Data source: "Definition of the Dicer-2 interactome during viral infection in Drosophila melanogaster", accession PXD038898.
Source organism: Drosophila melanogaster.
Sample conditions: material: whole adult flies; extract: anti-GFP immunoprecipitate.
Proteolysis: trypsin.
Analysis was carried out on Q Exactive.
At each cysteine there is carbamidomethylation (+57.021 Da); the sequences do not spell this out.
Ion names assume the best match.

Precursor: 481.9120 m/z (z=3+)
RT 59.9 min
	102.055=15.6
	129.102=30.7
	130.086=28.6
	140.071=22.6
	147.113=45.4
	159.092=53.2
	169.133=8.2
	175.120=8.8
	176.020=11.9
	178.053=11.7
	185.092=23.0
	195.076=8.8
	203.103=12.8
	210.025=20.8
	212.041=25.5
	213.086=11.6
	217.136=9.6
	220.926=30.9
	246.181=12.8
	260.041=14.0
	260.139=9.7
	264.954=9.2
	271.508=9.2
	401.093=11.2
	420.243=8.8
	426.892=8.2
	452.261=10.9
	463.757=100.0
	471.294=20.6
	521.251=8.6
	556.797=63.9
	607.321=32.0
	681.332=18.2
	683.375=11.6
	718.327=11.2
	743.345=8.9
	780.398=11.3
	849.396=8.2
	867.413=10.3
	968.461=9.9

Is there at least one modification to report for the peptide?
Modifications to report: none.

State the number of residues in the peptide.
A total of 13 residues.

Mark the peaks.
y1 147.113; y2 246.181; y5 471.294; y7 683.375; y8 2+ 420.243; y9 2+ 463.757; y10 2+ 556.797; y11 2+ 607.321; y1-H2O 129.102; y1-NH3 130.086; b2-H2O 213.086; b6-H2O 743.345; a1 102.055; a2 203.103; imm(W) 159.092

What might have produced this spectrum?
ETTWSRPDGPAVK - 99%

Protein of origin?
Uncharacterized protein, isoform C (CG31367, A0A0B4KFB8), residues 136 to 148; the same sequence is also encoded elsewhere (other genes: 1).

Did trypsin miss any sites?
Missed sites: 0.

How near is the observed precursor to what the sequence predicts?
The m/z should be 481.9124 in theory, so the error is -0.8 ppm.